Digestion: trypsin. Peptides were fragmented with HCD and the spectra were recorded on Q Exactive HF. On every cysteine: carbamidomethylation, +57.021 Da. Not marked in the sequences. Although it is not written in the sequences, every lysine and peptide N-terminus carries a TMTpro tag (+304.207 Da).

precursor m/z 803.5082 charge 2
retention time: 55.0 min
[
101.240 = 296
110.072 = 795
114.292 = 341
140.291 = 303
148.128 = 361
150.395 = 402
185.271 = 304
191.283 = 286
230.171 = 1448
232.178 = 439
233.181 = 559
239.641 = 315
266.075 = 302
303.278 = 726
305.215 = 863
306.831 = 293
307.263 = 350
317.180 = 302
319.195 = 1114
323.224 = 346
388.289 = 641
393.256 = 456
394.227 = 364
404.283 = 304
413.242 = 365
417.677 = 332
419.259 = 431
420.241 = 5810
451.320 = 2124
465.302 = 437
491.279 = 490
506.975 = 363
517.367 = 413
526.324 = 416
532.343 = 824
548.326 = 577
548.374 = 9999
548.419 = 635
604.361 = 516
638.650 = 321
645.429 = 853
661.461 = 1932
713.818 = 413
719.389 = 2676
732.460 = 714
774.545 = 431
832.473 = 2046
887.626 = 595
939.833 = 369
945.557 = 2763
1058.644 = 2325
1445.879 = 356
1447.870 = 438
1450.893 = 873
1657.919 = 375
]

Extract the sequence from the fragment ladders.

Precursor at m/z 803.5082 and 2+, hence neutral mass 1605.002 Da.

The y ions, taken from the C-terminus, build up from water plus a proton (19.018):
y1 451.320: +432.302 = K(+304.21)
y2 548.374: +97.054 = P
y3 661.461: +113.087 = L/I
y4 774.545: +113.084 = L/I
y5 887.626: +113.081 = L/I
Remainder from the last y ion to MH+: 718.38 = a stretch of undetermined residues

The b-ion series, read from the N-terminus, with a start of 1.007 (one proton):
b1 420.241: +419.234 = tentatively D, after taking off the terminal +304.21
b2 491.279: +71.038 = A
b3 604.361: +113.082 = L/I
b4 719.389: +115.028 = D
b5 832.473: +113.084 = L/I
b6 945.557: +113.084 = L/I
b7 1058.644: +113.087 = L/I
From the end of the b ladder to the whole peptide (MH+, less water): 529.35 = a gap consistent with K(+304.21) + P

Reading, N- to C-terminus: [419.234 Da]ALDLLLPK (unresolved stretches are given as masses). L = Leu or Ile.

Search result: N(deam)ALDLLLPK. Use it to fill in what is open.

419.234 Da is (tmtpro)-N(deam), whose residues add up to 419.234.
Calculated mass 1605.000 Da; observed 1605.002 Da.

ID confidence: 99%
Fragment matches:
451.32 → y1
548.37 → y2
661.46 → y3
774.55 → y4
887.63 → y5
420.24 → b1
491.28 → b2
604.36 → b3
719.39 → b4
832.47 → b5
945.56 → b6
1058.64 → b7
413.24 → int(ALDL)
305.22 → cleaved tag